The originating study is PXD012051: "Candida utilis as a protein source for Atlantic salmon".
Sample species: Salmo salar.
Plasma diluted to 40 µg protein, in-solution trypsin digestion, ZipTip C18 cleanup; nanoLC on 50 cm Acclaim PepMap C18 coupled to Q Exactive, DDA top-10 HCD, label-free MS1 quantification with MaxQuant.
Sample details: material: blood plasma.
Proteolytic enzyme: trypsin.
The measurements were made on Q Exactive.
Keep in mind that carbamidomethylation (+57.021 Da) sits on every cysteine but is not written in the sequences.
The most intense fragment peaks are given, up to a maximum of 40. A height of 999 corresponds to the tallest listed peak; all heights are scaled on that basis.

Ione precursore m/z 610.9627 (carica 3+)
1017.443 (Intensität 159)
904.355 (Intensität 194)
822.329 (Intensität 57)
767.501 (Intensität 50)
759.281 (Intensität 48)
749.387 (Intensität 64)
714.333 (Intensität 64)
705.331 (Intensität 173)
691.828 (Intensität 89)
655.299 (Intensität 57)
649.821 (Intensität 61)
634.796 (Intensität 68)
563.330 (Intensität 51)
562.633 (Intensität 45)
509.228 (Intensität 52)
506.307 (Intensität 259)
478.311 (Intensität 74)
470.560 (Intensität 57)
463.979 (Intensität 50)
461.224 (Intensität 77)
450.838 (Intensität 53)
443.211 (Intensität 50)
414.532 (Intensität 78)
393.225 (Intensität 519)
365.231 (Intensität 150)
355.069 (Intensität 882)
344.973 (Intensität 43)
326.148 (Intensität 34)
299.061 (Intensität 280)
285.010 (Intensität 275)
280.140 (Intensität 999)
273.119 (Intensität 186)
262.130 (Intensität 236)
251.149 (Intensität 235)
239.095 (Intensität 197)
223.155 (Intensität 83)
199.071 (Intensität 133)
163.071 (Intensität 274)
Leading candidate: AAHLLGGETDHSHTLQSG - 90%
Mass error: +0.3 ppm | Intensity explained: 52% | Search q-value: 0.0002 | Neutral mass: 1829.866 Da | Termini: one end was not made by the enzyme
Identified fragments: [(280.140, "b3"), (393.225, "b4"), (163.071, "y2"), (506.307, "b5"), (262.130, "b3-H2O"), (251.149, "internal-HL"), (273.119, "y3-H2O"), (705.331, "b14-H2O++"), (365.231, "a4"), (223.155, "internal-HL-CO"), (478.311, "a5"), (714.333, "b14++"), (749.387, "b8"), (563.330, "b6")]